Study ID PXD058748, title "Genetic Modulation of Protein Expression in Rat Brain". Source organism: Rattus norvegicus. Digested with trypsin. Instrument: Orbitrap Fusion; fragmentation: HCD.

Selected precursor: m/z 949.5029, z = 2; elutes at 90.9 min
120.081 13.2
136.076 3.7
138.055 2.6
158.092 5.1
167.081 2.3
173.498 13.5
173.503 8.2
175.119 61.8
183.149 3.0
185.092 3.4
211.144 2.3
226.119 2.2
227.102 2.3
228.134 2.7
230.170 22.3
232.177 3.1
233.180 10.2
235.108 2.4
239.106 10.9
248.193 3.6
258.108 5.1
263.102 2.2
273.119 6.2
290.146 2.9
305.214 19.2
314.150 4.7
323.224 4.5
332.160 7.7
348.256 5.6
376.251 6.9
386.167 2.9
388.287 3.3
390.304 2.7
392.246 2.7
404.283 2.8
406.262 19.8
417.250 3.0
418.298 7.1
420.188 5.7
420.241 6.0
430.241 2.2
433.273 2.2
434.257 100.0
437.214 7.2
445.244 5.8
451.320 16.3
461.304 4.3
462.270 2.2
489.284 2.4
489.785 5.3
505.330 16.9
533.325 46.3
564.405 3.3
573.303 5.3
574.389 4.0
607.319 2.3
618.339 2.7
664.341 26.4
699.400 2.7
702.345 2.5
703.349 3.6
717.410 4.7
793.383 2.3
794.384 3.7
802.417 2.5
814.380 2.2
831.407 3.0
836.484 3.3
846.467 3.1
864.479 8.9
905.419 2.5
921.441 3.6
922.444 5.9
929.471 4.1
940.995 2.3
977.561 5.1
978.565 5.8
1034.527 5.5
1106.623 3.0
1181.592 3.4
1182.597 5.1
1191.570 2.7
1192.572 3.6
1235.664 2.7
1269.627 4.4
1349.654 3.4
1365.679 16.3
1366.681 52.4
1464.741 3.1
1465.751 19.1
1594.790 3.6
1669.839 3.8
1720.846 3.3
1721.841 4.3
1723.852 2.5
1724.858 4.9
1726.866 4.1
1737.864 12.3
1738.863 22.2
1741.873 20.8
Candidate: (tmtpro)-EVPSFLQEGAVFDR
ID confidence: very high, 99%
Formula: C80[13C]7H133N19[15N]2O26
Bonds covered: 11 of 13
Observed mass: 1896.991 Da
Order not shown by the fragments: P3-S4, A10-V11
Peak assignments:
434.257	b1
175.119	y1
533.325	b2
664.341	y6
406.262	a1
305.214	whole tag
505.330	a2
1365.679	y12
120.081	imm(F)
864.479	b5
332.160	internal-PSF
437.214	y3
273.119	y2-NH3
445.244	internal-PSFL
978.565	b6 13C
420.188	y3-NH3
1034.527	y9
573.303	internal-PSFLQ
977.561	b6
158.092	y1-NH3
258.108	internal-QE
314.150	internal-PSF-H2O
717.410	b4
921.441	y8
185.092	internal-PS
1181.592	y10
836.484	a5
1464.741	y13
846.467	b5-H2O
290.146	y2
386.167	internal-QEGA
228.134	internal-GAV
699.400	b4-H2O
702.345	internal-PSFLQE
235.108	internal-SF
167.081	internal-PS-H2O
607.319	y5
793.383	y7
940.995	p-NH3(2+)
263.102	internal-FD